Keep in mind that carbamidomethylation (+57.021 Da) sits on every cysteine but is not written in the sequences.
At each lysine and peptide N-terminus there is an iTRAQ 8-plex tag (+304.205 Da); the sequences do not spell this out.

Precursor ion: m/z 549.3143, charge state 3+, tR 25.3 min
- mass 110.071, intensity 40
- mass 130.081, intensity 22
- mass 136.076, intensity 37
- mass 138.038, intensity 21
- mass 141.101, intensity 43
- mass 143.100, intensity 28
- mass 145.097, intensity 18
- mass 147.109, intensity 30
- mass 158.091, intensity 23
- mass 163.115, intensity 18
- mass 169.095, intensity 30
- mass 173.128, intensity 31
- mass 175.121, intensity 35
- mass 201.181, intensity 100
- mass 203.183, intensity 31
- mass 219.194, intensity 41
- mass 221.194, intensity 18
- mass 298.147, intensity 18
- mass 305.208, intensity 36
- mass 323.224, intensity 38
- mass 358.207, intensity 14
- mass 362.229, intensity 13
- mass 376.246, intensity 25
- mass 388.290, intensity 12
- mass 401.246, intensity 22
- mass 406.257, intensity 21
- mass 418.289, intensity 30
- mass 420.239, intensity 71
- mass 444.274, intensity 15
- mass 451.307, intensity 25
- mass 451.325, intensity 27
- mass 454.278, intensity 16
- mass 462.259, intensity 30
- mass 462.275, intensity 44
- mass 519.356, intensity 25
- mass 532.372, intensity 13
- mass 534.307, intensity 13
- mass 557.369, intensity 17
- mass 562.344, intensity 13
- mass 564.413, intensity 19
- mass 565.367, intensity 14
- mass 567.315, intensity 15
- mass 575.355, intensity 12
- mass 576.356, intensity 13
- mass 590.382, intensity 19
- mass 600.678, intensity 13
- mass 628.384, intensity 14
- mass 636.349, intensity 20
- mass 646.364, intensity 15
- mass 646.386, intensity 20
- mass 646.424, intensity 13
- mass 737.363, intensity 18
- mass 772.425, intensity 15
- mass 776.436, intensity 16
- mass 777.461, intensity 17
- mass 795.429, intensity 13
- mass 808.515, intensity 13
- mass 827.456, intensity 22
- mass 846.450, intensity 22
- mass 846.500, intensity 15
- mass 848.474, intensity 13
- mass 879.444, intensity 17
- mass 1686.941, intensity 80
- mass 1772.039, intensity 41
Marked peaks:
y1 +K 451.33
y2 +I 564.41
b1 +D 420.24
b2 +F 567.32
b3-H2O 636.35
b4-H2O 737.36
tag ion 305.21
Likeliest peptide: DFSTVVEIK (good)
Elemental formula: C61[13C]14H124N16[15N]2O22
Theoretical neutral mass: 1644.9548 Da
Precursor mass error: -20.5 ppm
Explained intensity: 13%
Neutral mass: 1644.921 Da

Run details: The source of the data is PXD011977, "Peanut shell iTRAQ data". Taxonomy: Arachis hypogaea. Sample conditions: run type: fraction series; material: shell; extract: high-pH reversed-phase peptide fraction; itraq channels: mixed treatment conditions. Protease: trypsin. Acquisition was done on TripleTOF 5600.